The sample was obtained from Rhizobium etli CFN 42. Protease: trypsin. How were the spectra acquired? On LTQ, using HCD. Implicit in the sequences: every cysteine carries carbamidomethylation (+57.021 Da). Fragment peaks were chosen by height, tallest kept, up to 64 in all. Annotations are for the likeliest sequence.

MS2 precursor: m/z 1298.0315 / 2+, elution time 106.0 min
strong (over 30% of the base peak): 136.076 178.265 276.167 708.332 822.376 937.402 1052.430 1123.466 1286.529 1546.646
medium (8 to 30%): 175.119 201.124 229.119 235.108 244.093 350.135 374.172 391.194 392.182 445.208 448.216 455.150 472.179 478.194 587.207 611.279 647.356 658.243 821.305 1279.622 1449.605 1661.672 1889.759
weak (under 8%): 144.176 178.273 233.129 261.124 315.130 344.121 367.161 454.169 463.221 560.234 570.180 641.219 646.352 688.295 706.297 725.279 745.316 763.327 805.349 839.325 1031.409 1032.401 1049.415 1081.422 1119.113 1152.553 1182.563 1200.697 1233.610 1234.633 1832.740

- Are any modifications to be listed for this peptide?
  Nope.

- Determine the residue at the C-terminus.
  It is arginine (R).

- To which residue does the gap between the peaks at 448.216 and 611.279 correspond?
  The spacing of 163.063 matches tyrosine (Y), whose residue mass is 163.063.

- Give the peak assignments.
  y1+ +R at 175.119, y2+ +T at 276.167, y3+ +D at 391.194, y4+ +G at 448.216, y5+ +Y at 611.279, y6+ +P at 708.332, y7+ +N at 822.376, y8+ +D at 937.402, y9+ +D at 1052.430, y10+ +A at 1123.466, y11+ +Y at 1286.529, y12+ +Y at 1449.605, y13+ +P at 1546.646, y14+ +D at 1661.672, y16+ +GN at 1832.740, y17+ +G at 1889.759, b2+ +EV at 229.119, b3+ +Y at 392.182, b4+ +A at 463.221, b7+ +DQG at 763.327, b10+ +GND at 1049.415, y7-NH3+ at 805.349, b3-H2O+ at 374.172, b4-H2O+ at 445.208, b5-H2O+ at 560.234, b6-H2O+ at 688.295, b7-H2O+ at 745.316, b10-H2O+ at 1031.409, b10-NH3+ at 1032.401, a2+ at 201.124, internal PY-CO at 233.129, internal YA at 235.108, internal DQ at 244.093, internal PY at 261.124, internal ADQ at 315.130, internal GGND at 344.121, internal YAD at 350.135, internal YADQ at 478.194, internal PYYADD at 725.279, Y immonium at 136.076

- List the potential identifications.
  1. EVYADQGGNDPYYADDNPYGDTR, 0.99

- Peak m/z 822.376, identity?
  Identity of m/z 822.376: y7+ - the last 7 residues (NPYGDTR), charge 1+.

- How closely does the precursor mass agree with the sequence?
  Theoretical m/z 1298.0308; mass error +0.6 ppm.

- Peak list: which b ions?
  b2, b3, b4, b7 and b10.